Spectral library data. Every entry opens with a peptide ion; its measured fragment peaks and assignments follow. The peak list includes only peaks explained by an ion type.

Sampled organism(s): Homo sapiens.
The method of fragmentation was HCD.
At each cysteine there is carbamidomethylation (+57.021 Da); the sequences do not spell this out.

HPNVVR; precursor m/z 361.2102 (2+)
110.072 71 imm. H
158.093 2 y1-NH3
175.120 13 y1
212.105 4 PN internal
235.120 11 b2
257.163 2 y2-NH3
274.188 3 y2
292.680 21 y5²⁺
311.172 3 PNV internal
331.154 2 b3-H2O
352.205 37 p-H2O²⁺
373.259 3 y3
470.275 13 y4-NH3
487.300 17 y4
584.354 100 y5
Confidence: very high, 98%

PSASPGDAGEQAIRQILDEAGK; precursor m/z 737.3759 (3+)
102.055 3 imm. E
129.102 17 y1-H2O
130.086 8 y1-NH3
147.113 18 y1
157.097 21 a2
159.076 7 SA internal
167.082 11 b2-H2O
185.092 23 b2
186.124 3 y2-H2O
204.134 10 y2
238.118 23 b3-H2O
256.129 18 b3
270.107 3 PGD internal
275.172 10 y3
315.166 11 a4
325.151 17 b4-H2O
343.160 29 b4
404.213 17 y4
519.240 3 y5
632.323 7 y6
652.332 3 y19³⁺
731.366 9 p-H2O³⁺
799.930 22 y15²⁺
885.952 14 y17²⁺
925.476 3 y18-H2O²⁺
934.479 100 y18²⁺
977.999 29 y19²⁺
1013.515 23 y20²⁺
1014.012 34 y20²⁺ 13C
1048.514 7 y21-NH3²⁺
1057.036 27 y21²⁺
Confidence: very high, 99%

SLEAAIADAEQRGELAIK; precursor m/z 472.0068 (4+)
102.055 7 imm. E
129.102 24 y1-H2O
130.086 26 y1-NH3
147.113 45 y1
157.133 8 AI-CO internal
159.077 14 AD-CO internal
173.093 6 EA-CO internal
173.129 47 a2
183.077 4 EA-H2O internal
185.129 4 AI internal
187.072 16 AD internal
201.088 13 EA internal
201.123 26 b2
242.186 4 y2-H2O
243.134 6 LE internal
260.197 20 y2
272.124 8 EAA internal
312.155 7 b3-H2O
314.170 6 LEA internal
330.166 15 b3
331.234 7 y3
383.192 18 b4-H2O
401.203 23 b4
444.316 7 y4
454.230 26 b5-H2O
457.775 22 y8²⁺
513.291 4 y9-H2O²⁺
522.296 23 y9²⁺
557.815 68 y10²⁺
585.323 9 b6
606.321 4 y11-H2O²⁺
606.819 5 y11-NH3²⁺
615.328 82 y11²⁺
641.841 8 y12-H2O²⁺
650.846 100 y12²⁺
707.389 6 y13²⁺
742.906 4 y14²⁺
Confidence: very high, 99%

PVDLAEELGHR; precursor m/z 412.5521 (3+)
110.072 7 imm. H
156.594 6 y2²⁺
158.093 4 y1-NH3
169.134 47 a2
173.093 3 AE-CO internal
175.120 34 y1
185.104 6 y3²⁺
185.129 2 LA internal
187.109 3 VD-CO internal
195.089 7 GH internal
197.129 15 b2
201.089 8 AE internal
201.124 32 DL-CO internal
215.104 6 VD internal
229.119 17 DL internal
241.083 6 EE-H2O internal
241.646 16 y4²⁺
259.094 5 EE internal
295.152 2 y2-NH3
297.163 15 y5-H2O²⁺
300.157 10 DLA internal
312.153 44 b3
328.188 4 VDL internal
330.130 4 AEE internal
352.174 7 y3-NH3
361.683 7 y6-H2O²⁺
369.201 100 y3
370.689 4 y6²⁺
397.249 12 a4
406.208 10 y7²⁺
425.241 33 b4
429.200 4 DLAE internal
462.749 9 y8²⁺
465.260 2 y4-NH3
468.285 9 a5
482.285 58 y4
496.279 25 b5
520.262 9 y9²⁺
569.799 4 y10²⁺
593.318 11 y5-H2O
611.329 40 y5
625.323 22 b6
722.361 8 y6-H2O
740.371 30 y6
754.365 14 b7
793.394 6 y7-H2O
811.410 38 y7
924.494 6 y8
Confidence: very high, 99%

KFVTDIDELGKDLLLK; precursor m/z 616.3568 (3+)
120.082 50 imm. F
129.103 100 y1-H2O
130.087 22 y1-NH3
147.114 41 y1
260.198 18 y2
486.363 12 y4
601.393 10 y5
628.881 11 y11²⁺
686.397 16 y12²⁺
704.401 10 b6
736.917 31 y13²⁺
737.904 16 b13²⁺
819.427 21 b7
859.988 37 y15²⁺
899.594 16 y8
948.474 25 b8
1143.666 18 y10
Confidence: very high, 99%